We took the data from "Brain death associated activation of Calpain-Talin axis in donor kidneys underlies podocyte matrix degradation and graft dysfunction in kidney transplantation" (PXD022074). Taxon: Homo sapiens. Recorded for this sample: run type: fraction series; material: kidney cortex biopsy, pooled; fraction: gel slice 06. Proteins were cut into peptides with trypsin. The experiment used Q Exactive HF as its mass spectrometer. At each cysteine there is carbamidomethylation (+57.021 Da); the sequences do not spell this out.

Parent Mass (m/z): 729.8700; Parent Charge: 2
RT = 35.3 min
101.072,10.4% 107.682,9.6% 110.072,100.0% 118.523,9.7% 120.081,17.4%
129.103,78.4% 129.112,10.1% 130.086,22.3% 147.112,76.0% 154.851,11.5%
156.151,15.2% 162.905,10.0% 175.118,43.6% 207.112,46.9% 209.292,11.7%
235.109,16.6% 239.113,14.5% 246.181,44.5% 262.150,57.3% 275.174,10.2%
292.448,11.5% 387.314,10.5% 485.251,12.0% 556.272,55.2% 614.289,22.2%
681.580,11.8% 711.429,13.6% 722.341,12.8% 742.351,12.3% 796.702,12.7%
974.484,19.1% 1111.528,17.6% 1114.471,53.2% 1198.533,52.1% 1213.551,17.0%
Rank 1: SFLHEQEENVVK - 90%
Elemental formula: C64H99N17O22
Error: +7.1 ppm
Intensity explained: 65%
Backbone bonds with an ion: 8 of 11
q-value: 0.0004
Source protein: Ras GTPase-activating-like protein IQGAP2 (IQGAP2, Q13576)
Position in protein: 685-696
Precursor neutral mass: 1457.725 Da
Order not shown by the fragments: S1-F2, E7-N9
Interpreted peaks:
101.072,10.4%[immonium Q] 107.682,9.6%[?] 110.072,100.0%[immonium H] 118.523,9.7%[?] 120.081,17.4%[immonium F]
129.103,78.4%[y1-H2O] 129.112,10.1%[?] 130.086,22.3%[y1-NH3] 147.112,76.0%[y1] 154.851,11.5%[?]
156.151,15.2%[?] 162.905,10.0%[?] 175.118,43.6%[?] 207.112,46.9%[a2] 209.292,11.7%[?]
235.109,16.6%[b2] 239.113,14.5%[?] 246.181,44.5%[y2] 262.150,57.3%[?] 275.174,10.2%[?]
292.448,11.5%[?] 387.314,10.5%[?] 485.251,12.0%[b4] 556.272,55.2%[y9^2] 614.289,22.2%[b5]
681.580,11.8%[?] 711.429,13.6%[?] 722.341,12.8%[?] 742.351,12.3%[b6] 796.702,12.7%[?]
974.484,19.1%[y8] 1111.528,17.6%[y9] 1114.471,53.2%[b9] 1198.533,52.1%[?] 1213.551,17.0%[b10]